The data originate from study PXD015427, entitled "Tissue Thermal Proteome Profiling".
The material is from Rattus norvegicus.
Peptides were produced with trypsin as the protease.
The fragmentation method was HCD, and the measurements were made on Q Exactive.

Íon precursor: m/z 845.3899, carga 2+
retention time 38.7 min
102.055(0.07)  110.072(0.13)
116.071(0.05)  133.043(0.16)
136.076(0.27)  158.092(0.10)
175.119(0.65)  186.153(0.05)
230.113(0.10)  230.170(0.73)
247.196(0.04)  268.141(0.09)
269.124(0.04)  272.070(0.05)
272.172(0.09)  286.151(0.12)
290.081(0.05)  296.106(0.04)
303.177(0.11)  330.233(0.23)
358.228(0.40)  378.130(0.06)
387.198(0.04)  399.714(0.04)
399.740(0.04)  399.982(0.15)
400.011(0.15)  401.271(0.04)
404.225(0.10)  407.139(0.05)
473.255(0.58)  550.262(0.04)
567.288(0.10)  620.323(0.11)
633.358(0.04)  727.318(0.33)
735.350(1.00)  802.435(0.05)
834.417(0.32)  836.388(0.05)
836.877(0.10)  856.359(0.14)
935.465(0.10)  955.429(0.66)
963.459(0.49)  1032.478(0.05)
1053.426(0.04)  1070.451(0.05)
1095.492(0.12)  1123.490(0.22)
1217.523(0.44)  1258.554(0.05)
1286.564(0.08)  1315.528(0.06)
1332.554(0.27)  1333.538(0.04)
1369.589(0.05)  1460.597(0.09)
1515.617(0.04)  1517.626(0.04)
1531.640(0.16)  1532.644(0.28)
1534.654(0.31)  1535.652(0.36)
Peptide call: [TMT6plex]-QDFDVEC[Carbamidomethyl]YTQR
Confidence in the match: 0.99
Precursor error: -0.9 ppm; Bonds covered: 10 of 10; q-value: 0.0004; Neutral mass: 1688.765 Da; Order not shown by the fragments: none
Identified fragments: 175.119 y(1); 303.177 y(2); 404.225 y(3); 567.288 y(4); 727.318 y(5); 856.359 y(6); 955.429 y(7); 1070.451 y(8); 1217.523 y(9); 1332.554 y(10); 358.228 b(1); 473.255 b(2); 620.323 b(3); 735.350 b(4); 834.417 b(5); 963.459 b(6); 1123.490 b(7); 1286.564 b(8); 158.092 y(1)-NH3; 286.151 y(2)-NH3; 387.198 y(3)-NH3; 550.262 y(4)-NH3; 1053.426 y(8)-NH3; 1315.528 y(10)-NH3; 1369.589 b(9)-H2O; 330.233 a(1); 935.465 a(6); 1095.492 a(7); 1258.554 a(8); 836.388 parent-H2O++; 836.877 parent-NH3++; 230.113 int TQ; 272.070 int EC[Carbamidomethyl]-H2O; 290.081 int EC[Carbamidomethyl]; 378.130 int DFD; 102.055 Imm-E; 133.043 Imm-C(cam); 136.076 Imm-Y; 230.170 intact tag